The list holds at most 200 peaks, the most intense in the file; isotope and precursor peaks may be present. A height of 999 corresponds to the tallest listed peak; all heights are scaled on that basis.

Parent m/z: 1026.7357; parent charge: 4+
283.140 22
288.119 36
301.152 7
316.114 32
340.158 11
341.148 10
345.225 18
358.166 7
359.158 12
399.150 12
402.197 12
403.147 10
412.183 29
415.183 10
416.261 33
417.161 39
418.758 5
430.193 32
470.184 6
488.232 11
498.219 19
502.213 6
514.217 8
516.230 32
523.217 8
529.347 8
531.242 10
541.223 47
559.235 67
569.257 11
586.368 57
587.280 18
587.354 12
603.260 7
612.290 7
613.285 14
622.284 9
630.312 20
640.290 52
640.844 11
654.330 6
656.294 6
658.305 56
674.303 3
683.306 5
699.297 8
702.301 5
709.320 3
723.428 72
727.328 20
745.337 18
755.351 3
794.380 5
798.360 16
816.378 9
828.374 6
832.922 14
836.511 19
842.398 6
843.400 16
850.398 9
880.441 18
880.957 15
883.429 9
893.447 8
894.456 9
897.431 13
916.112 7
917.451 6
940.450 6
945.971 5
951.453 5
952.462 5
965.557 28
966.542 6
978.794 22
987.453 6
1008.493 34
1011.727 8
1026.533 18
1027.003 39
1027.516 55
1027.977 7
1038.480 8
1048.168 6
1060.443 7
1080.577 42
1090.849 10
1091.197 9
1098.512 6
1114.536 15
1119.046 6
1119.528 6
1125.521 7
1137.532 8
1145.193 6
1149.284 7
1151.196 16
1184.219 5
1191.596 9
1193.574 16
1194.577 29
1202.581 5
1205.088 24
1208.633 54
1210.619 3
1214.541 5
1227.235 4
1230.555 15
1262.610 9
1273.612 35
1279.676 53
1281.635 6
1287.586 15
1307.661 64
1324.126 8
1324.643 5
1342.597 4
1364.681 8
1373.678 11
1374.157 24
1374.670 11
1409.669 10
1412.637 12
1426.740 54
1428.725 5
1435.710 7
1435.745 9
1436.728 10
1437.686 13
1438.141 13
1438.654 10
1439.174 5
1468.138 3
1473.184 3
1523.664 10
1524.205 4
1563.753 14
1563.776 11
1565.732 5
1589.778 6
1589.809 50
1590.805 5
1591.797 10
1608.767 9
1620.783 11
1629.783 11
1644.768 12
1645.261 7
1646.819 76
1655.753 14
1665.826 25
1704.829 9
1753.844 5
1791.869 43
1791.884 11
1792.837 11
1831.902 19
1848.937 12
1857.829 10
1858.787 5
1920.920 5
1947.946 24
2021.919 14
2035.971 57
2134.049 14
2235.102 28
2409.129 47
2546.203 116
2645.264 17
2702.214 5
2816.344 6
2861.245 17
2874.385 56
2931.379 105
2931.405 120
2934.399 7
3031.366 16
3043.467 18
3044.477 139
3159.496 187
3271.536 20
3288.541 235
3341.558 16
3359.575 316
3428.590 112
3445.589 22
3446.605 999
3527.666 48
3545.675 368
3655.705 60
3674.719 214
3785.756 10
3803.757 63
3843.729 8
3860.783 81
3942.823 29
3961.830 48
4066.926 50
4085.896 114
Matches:
#1 AATGEEVSAEDLGGATVHC(pam)TVSGVSDYFAQDELHGLAIGR, 90%
Mods: propionamide on C19; Formula: C174H271N49O64S; Precursor mass error: -1.0 ppm; Bond coverage: 35 of 39; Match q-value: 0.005
Labelled peaks:
y33: 3446.605
y34: 3545.675
y32: 3359.575
y31: 3288.541
y35: 3674.719
y30: 3159.496
y29: 3044.477
y28: 2931.405
y23: 2546.203
y33-H2O: 3428.590
y37: 3860.783
y7: 723.428
b6: 559.235
y36: 3803.757
y6: 586.368
y27: 2874.385
b7: 658.305
y13: 1426.740
y11: 1208.633
y12: 1279.676
b7-H2O: 640.290
y14: 1589.809
y34-H2O: 3527.666
y38: 3961.830
b6-H2O: 541.223
y22: 2409.129
y16: 1791.869
y10: 1080.577
int(TGEE): 417.161
int(TGE): 288.119
y23++: 1273.612
y4: 416.261
int(GEE): 316.114
b5: 430.193
b5-H2O: 412.183
y21: 2235.102
y9: 965.557
y18: 1947.946
y22++: 1205.088
b4-H2O: 283.140
b8-H2O: 727.328
y31-NH3: 3271.536
a7: 630.312
y8: 836.511
y3: 345.225
b8: 745.337
y24: 2645.264
y32-H2O: 3341.558
b9-H2O: 798.360
b13: 1230.555
b14: 1287.586
y20: 2134.049
y27++: 1437.686
int(ATGE): 359.158
y31++: 1644.768
a5: 402.197
y25++: 1373.678
y36-H2O: 3785.756
int(GEEV): 415.183
int(SAED): 403.147
y14 M+2: 1591.797
a6: 531.242
b9: 816.378
y15: 1704.829
y11-NH3: 1191.596
y37-NH3: 3843.729
y25-H2O++: 1364.681
y5: 529.347
b11: 1060.443
b4: 301.152
y31++ M+1: 1645.261
y25+++: 916.112
b23-H2O++: 1098.512
y17++: 945.971
y14 M+1: 1590.805
y8++: 418.758

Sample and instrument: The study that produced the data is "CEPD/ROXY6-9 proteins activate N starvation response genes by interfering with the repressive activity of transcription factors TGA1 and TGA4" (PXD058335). The sample was taken from Arabidopsis thaliana. The sample: strain: Col-0; material: root; treatment: biotin 150 µM, 1 h; extract: streptavidin pull-down of biotinylated proteins. For digestion, trypsin was used. Acquired on Q Exactive HF. The peak lists were processed by MaxQuant, which moves fragments of known charge to their 1+ m/z.